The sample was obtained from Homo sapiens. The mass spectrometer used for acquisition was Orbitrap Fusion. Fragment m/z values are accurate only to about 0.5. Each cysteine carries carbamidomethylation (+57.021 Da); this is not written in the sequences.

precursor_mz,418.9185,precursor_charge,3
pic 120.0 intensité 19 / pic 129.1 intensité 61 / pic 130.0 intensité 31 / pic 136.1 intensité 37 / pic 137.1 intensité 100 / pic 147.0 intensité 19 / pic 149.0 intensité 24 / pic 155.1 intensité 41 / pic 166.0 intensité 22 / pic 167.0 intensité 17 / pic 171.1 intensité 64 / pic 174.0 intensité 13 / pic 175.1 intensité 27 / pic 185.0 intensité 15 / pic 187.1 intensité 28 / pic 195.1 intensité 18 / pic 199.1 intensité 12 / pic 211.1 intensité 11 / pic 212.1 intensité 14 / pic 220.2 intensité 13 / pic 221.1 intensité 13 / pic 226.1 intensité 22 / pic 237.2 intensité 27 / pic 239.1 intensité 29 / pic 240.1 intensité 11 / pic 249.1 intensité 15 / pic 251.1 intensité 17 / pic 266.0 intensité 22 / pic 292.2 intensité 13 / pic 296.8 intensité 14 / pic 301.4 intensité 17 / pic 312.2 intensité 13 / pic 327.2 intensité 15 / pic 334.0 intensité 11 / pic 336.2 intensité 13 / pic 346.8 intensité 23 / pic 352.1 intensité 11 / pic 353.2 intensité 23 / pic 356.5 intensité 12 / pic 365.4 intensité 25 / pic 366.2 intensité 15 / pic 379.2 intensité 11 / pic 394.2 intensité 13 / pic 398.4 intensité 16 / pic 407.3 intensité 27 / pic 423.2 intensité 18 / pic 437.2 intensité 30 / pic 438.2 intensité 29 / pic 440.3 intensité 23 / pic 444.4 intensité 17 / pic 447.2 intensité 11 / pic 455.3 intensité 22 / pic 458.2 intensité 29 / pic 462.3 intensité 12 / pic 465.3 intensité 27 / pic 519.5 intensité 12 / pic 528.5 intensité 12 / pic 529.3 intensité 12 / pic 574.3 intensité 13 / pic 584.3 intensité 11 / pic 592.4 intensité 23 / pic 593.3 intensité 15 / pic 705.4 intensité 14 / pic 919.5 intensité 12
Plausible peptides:
* VVHTILHQTAK(+8) - very high
Modified residues: a heavy SILAC label on K11; Elemental formula: C50[13C]6H95N15[15N]2O15; Calculated monoisotopic mass: 1253.7336 Da; Matched intensity: 30%; Bond coverage: 9 of 10
Explained peaks:
y1-H2O 137.1
a2 171.1
y1 155.1
b4 437.2
y6++ or y9+++ 353.2
y5 592.4
y4 455.3
y2 226.1
y3 327.2
y6 705.4
y5++ 296.8
b3 336.2
y8 919.5
b2 199.1